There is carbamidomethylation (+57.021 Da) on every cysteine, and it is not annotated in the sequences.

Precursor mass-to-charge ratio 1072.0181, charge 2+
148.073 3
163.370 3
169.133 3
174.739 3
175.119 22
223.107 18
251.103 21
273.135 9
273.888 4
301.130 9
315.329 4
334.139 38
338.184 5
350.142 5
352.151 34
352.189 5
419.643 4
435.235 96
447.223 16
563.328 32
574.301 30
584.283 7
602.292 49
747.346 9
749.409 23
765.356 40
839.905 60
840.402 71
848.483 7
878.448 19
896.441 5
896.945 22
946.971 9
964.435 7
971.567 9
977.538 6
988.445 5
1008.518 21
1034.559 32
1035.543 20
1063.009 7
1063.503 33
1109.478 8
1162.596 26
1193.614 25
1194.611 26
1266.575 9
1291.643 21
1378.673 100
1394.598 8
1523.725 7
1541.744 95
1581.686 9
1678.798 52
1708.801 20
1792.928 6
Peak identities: 1378.673: y11; 435.235: y3; 1541.744: y12; 840.402: y13^2+i; 839.905: y13^2; 1678.798: y13; 602.292: b5; 765.356: b6; 334.139: b3-18; 352.151: b3; 1063.503: p-17^2; 563.328: y4; 1034.559: y8; 574.301: a5; 1162.596: y9; 749.409: y5; 175.119: y1; 251.103: b2; 1291.643: y10; 1708.801: b14; 878.448: y6; 223.107: a2; 447.223: b4-18; 301.130: internal HY; 946.971: y15^2; 747.346: b6-18; 273.135: internal HY-28; 1109.478: b9; 1394.598: b12; 1523.725: y12-18; 1063.009: p-18^2; 584.283: b5-18; 977.538: y7; 338.184: y2; 896.441: y14^2
Rank 1: SYTIHYSEQGVEWKPYR (99%)
Mods: none | Chemical formula: C99H139N25O29 | Calculated mass: 2142.0171 Da | Share of listed intensity explained: 84% | Precursor neutral mass: 2142.022 Da | Order taken from the database: S1-Y2

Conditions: Taxon: Homo sapiens. The sample: material: peripheral blood mononuclear cell nuclear extract; treatment: none (nuclear proteome); extract: nuclear extract, FASP digest; method: label-free, SAX fractionation; fraction: SAX pH 6. Proteins were cut into peptides with trypsin. The experiment used HCD for fragmentation.